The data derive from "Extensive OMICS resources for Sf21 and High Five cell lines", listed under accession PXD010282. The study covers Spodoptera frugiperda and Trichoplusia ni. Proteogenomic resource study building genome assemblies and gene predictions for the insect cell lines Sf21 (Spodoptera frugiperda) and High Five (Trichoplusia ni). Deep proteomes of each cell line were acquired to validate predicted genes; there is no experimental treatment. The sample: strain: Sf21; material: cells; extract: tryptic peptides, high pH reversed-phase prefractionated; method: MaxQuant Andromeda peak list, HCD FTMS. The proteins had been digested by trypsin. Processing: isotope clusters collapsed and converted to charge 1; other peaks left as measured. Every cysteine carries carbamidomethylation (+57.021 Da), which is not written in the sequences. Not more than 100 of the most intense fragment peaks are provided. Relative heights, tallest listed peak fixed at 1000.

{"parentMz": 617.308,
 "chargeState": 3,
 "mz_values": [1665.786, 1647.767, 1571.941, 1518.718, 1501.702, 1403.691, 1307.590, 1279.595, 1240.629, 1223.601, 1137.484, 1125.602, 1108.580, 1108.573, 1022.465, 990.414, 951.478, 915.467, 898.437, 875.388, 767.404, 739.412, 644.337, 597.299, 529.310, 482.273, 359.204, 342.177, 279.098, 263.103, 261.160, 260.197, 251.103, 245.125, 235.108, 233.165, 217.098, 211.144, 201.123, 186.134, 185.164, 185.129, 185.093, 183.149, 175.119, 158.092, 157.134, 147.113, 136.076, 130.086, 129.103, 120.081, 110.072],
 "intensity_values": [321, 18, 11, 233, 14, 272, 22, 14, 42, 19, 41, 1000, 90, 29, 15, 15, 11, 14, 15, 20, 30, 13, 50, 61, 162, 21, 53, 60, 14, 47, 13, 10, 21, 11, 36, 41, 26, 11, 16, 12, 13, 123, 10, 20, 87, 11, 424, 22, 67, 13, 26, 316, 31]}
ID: ALFDYDPIRDDGLPSR, 99%
Modified residues: none; Calculated monoisotopic mass: 1848.9006 Da; Share of listed intensity explained: 89%; Neutral mass: 1848.902 Da
Identified fragments:
mz,ion
120.081,imm F
136.076,imm Y
157.134,a2+
158.092,y1-NH3+
175.119,y1+
183.149,int PI-CO
185.093,int PS
185.129,b2+
186.134,b2+ iso1
211.144,int PI
233.165,int LF-CO
235.108,int FD-CO
245.125,y2-NH3+
251.103,int DY-CO
261.160,int LF
263.103,int FD
279.098,int DY
342.177,y3-NH3+
359.204,y3+
482.273,int DPIR
529.310,y5+
597.299,int PIRDD
644.337,y6+
898.437,y8-NH3+
915.467,y8+
1108.573,y10-NH3+
1125.602,y10+
1223.601,y11-NH3+
1240.629,y11+
1403.691,y12+
1501.702,y13-NH3+
1518.718,y13+
1647.767,y14-H2O+
1665.786,y14+